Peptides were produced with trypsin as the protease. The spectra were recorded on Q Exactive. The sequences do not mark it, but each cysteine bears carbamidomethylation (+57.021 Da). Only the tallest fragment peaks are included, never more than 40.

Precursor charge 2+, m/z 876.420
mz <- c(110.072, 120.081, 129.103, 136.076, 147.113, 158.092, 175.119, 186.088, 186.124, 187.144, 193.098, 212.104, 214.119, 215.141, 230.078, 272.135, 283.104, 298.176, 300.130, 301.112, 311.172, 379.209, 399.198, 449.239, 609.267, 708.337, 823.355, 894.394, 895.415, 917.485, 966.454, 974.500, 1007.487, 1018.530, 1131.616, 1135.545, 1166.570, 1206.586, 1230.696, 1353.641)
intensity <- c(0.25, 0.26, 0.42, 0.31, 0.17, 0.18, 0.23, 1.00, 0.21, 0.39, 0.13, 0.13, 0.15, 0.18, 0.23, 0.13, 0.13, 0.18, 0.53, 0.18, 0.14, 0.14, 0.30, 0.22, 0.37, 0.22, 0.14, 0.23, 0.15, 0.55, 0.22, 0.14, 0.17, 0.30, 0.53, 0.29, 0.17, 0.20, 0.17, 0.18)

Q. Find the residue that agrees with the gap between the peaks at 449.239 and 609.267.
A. Gap of 160.028 observed, consistent with residue mass 160.031 for cysteine (C) with carbamidomethylation.

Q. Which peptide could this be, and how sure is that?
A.
1. NANVFAGAIADVCSNTK [0.99]

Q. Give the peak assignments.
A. 147.113 y(1)+, 449.239 y(4)+, 609.267 y(5)+, 708.337 y(6)+, 823.355 y(7)+, 894.394 y(8)+, 1007.487 y(9)+, 1135.545 y(11)+, 1206.586 y(12)+, 1353.641 y(13)+, 186.088 b(2)+, 300.130 b(3)+, 399.198 b(4)+, 129.103 y(1)-H2O+, 283.104 b(3)-NH3+, 158.092 a(2)+, 272.135 a(3)+, 186.124 NV-CO internal, 214.119 NV internal, 120.081 immonium F

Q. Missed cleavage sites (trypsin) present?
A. No missed sites.

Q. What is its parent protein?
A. Cytoskeleton assembly control protein Sla2 (eat-2, Q7SDY1), residues 717 to 733.

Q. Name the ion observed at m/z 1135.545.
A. The ion at m/z 1135.545 is y(11)+, corresponding to the last 11 residues (GAIADVCSNTK), charge 1+.

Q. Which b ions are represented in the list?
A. b2, b3 and b4.